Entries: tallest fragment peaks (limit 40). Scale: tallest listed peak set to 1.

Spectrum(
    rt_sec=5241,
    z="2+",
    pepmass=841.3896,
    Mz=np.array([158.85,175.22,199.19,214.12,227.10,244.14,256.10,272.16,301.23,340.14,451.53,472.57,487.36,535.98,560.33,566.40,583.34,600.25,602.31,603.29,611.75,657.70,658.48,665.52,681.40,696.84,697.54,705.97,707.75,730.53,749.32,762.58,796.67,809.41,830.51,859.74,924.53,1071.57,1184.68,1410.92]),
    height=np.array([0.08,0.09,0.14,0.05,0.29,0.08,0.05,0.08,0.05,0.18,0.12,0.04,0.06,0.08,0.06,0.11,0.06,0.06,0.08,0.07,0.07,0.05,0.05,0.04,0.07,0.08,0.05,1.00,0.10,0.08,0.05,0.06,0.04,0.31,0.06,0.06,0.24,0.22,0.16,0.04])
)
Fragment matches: 175.22 [y1]; 451.53 [y3]; 566.40 [y4]; 681.40 [y5]; 809.41 [y7]; 924.53 [y8]; 1071.57 [y9]; 1184.68 [y10]; 657.70 [y11^2+]; 705.97 [y12^2+]; 762.58 [y13^2+]; 272.16 [b3]; 696.84 [y12-18^2+]; 244.14 [a3]; 730.53 [a7]
Proposed peptides:
  TGLPELFDGADDFER (confidence 99%)
Modifications: none; Calculated mass: 1680.7631 Da; Mass error: +0.9 ppm; Cleavages seen: 11 of 14; Neutral mass: 1680.765 Da

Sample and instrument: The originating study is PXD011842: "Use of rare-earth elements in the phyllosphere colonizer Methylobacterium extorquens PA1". Biological source: Methylorubrum extorquens PA1. The sample: strain: PA1; material: bacterial cells. Enzyme: trypsin. Spectra were acquired by HCD fragmentation; the instrument was Orbitrap Fusion. MS2 resolution: low (0.5 m/z tolerance).